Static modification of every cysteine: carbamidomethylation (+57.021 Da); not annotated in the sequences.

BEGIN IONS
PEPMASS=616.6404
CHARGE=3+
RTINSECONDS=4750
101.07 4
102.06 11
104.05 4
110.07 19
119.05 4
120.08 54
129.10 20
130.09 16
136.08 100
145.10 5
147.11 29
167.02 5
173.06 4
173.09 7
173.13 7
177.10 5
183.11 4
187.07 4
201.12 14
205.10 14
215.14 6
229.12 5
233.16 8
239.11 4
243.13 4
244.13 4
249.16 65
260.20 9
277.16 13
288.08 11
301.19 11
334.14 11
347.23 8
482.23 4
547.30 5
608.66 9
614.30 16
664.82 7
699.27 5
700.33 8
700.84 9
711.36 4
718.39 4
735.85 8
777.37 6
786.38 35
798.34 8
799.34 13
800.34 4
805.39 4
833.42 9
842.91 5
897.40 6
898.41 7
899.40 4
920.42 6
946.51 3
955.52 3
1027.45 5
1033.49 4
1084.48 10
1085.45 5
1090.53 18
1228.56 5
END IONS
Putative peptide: YLTAATHGLDEEAESLK
Probability correct: 99%
Modifications: none
Elemental formula: C80H126N20O30
Theoretical neutral mass: 1846.8949 Da
Neutral mass: 1846.899 Da
Residues whose order the peaks leave open: A13-E14
Peak labels: 102.06 -> imm. E, 110.07 -> imm. H, 129.10 -> y1-H2O, 130.09 -> y1-NH3, 136.08 -> imm. Y, 145.10 -> int(TA-CO), 147.11 -> y1, 173.09 -> int(TA), 173.13 -> int(SL-CO), 183.11 -> int(SL-H2O), 201.12 -> int(SL), 215.14 -> int(LT), 229.12 -> int(LD), 239.11 -> int(TH), 244.13 -> int(TAA), 249.16 -> a2, 260.20 -> y2, 277.16 -> b2, 347.23 -> y3, 547.30 -> y5, 614.30 -> y11++, 664.82 -> y12++, 700.33 -> y13++, 735.85 -> y14++, 777.37 -> y15-H2O++, 786.38 -> y15++, 805.39 -> y7, 842.91 -> y16++, 920.42 -> y8, 1033.49 -> y9, 1090.53 -> y10

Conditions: Material from Homo sapiens was analysed. Conditions of this sample: method: Q Exactive, LC-MS/MS. The experiment used HCD for fragmentation.